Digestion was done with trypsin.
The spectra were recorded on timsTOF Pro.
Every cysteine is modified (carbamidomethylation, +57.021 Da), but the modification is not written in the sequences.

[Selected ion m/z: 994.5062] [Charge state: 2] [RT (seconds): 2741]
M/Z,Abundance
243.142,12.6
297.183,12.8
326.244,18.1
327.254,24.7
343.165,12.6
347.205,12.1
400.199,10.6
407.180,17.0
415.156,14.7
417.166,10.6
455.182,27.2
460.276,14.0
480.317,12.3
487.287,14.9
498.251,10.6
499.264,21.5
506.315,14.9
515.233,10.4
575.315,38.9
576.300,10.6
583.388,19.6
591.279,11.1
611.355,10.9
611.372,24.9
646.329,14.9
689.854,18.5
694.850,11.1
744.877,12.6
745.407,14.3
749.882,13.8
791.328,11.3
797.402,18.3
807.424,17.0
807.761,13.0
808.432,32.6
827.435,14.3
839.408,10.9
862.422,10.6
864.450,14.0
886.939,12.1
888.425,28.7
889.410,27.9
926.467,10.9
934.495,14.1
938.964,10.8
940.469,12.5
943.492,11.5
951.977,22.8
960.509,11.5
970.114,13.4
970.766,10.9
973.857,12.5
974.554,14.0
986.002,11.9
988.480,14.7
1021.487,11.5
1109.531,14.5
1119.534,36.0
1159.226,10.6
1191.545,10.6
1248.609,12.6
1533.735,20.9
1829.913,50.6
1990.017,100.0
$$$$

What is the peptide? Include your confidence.
- IVLEGVEEGWMVADEIAK (confidence 0.99)

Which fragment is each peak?
| m/z | ion |
|---|---|
| 326.24 | b3 |
| 460.28 | y4 |
| 611.37 | b6 |
| 646.33 | y6 |
| 745.41 | y7 |
| 888.43 | y16++ |
| 926.47 | b9 |
| 986.00 | p-NH3++ |
| 1119.53 | y10 |
| 1248.61 | y11 |
| 1533.74 | y14 |